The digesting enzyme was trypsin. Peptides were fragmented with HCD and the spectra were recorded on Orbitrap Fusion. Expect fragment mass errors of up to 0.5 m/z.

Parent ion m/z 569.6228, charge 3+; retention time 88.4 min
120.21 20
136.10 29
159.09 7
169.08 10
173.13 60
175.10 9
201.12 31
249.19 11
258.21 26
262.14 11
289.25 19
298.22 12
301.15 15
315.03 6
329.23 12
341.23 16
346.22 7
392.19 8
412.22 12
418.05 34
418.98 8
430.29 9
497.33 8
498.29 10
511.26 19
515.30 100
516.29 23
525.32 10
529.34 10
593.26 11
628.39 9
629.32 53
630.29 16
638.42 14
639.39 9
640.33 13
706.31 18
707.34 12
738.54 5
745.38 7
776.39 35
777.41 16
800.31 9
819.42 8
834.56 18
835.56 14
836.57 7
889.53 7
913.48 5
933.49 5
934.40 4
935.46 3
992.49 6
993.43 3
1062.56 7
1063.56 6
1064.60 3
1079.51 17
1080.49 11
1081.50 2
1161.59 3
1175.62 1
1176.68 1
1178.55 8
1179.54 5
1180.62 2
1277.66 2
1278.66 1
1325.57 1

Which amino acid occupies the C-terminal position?
It is arginine (R).

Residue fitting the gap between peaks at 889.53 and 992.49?
Gap 102.96: cysteine (C), residue mass 103.01.

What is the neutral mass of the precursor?
The calculation (m/z − 1.00728) × 3 returns 1705.847 Da.

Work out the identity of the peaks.
y1 at 175.10 | y2 at 289.25 | y3 at 418.05 | y4 at 515.30 | y4++ at 258.21 | y5 at 629.32 | y6 at 776.39 | y7 at 889.53 | y8 at 992.49 | y9 at 1079.51 | y10 at 1178.55 | y11 at 1277.66 | b2 at 201.12 | b3 at 329.23 | b4 at 430.29 | b5 at 529.34 | b6 at 628.39 | y4-NH3 at 498.29 | y9-NH3 at 1062.56 | y10-NH3 at 1161.59 | b4-H2O at 412.22 | b5-H2O at 511.26 | b9-H2O at 913.48 | b11-NH3 at 1175.62 | a2 at 173.13 | a3 at 301.15 | F immonium at 120.21 | y3 isotope at 418.98 | y4 isotope at 516.29 | y5 isotope at 630.29 | y6 isotope at 777.41 | y8 isotope at 993.43 | y9-NH3 isotope at 1063.56 | y9 isotope at 1080.49 | y10 isotope at 1179.54 | y11 isotope at 1278.66

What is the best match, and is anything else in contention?
SIQTVVSCLFNPENR - near certain

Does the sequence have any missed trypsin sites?
None.